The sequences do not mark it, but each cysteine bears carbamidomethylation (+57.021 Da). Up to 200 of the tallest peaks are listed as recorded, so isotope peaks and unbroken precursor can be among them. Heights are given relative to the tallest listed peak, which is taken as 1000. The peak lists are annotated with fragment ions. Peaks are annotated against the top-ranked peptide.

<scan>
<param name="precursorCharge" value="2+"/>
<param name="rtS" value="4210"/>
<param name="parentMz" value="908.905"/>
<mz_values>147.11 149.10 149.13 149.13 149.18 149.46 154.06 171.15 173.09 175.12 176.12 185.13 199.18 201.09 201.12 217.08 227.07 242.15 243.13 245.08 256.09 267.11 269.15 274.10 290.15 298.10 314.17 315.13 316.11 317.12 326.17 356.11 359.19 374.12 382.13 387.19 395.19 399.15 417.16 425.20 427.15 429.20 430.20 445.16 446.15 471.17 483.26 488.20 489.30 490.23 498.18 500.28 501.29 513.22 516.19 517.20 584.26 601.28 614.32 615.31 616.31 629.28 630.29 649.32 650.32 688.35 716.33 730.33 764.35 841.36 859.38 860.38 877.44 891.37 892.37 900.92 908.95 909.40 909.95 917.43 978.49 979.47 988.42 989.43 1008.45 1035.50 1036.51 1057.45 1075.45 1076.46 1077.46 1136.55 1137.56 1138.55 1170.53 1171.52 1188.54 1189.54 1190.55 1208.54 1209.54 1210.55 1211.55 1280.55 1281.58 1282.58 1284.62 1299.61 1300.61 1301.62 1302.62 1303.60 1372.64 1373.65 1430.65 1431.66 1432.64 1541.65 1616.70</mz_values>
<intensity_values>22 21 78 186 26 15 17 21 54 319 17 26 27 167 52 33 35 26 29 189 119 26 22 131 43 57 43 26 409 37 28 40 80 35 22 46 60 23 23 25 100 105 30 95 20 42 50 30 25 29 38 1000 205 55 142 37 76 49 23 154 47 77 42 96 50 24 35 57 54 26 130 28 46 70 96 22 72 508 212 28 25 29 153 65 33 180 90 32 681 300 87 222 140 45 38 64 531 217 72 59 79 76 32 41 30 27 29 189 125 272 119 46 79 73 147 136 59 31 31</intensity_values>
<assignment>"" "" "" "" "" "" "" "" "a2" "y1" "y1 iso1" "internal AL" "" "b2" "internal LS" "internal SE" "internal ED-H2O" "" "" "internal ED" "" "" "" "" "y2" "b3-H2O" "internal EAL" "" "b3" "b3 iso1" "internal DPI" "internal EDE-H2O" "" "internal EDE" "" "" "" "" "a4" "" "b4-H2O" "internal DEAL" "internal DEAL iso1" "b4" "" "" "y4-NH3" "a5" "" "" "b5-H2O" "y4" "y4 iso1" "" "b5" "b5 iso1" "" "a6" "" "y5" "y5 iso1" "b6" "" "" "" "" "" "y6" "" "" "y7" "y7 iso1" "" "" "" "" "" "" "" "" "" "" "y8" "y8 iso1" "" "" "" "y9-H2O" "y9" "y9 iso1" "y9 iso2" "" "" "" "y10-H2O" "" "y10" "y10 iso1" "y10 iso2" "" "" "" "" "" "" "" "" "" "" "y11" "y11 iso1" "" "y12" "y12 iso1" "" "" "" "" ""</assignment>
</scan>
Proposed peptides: {"AEDEALLSEEDDPIDR": 0.99}
PTMs: none
Monoisotopic mass: 1815.8010 Da
Bonds covered: 13 of 15
Source protein: Neurogenic locus notch homolog protein 2 (NOTCH2, Q04721)
Protein positions: 1771-1786
Protein's organism: Homo sapiens

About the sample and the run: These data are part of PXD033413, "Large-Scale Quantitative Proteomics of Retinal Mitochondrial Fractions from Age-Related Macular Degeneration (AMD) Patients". The sample was sourced from Homo sapiens. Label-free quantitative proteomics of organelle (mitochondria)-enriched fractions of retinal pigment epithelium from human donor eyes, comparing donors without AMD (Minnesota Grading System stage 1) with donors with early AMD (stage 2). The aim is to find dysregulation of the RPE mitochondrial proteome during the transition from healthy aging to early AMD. The sample: material: retinal pigment epithelium, organelle-enriched fraction; clinical group: early AMD (Minnesota Grading System stage 2). Peptides were generated by digestion with trypsin. The experiment used Orbitrap Fusion Lumos as its mass spectrometer.